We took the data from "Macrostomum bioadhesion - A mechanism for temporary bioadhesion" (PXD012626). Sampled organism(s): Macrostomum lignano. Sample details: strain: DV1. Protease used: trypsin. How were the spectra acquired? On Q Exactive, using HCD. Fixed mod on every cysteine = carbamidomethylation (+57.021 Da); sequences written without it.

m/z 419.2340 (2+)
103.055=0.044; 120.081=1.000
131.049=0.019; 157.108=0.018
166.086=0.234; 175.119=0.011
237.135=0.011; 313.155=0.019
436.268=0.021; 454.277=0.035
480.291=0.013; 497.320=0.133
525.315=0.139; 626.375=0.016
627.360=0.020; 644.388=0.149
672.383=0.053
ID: RPLSAFF, probable
Elemental formula: C41H60N10O9 | Precursor error: -1.2 ppm | Share of listed intensity explained: 93% | Precursor neutral mass: 836.453 Da | Residues whose order the peaks leave open: R1-S4
Matched peaks: 120.081 Imm-F, 166.086 y1, 644.388 a6, 525.315 b5, 497.320 a5, 672.383 b6, 454.277 b4, 436.268 b4-H2O, 313.155 y2, 237.135 b2-NH3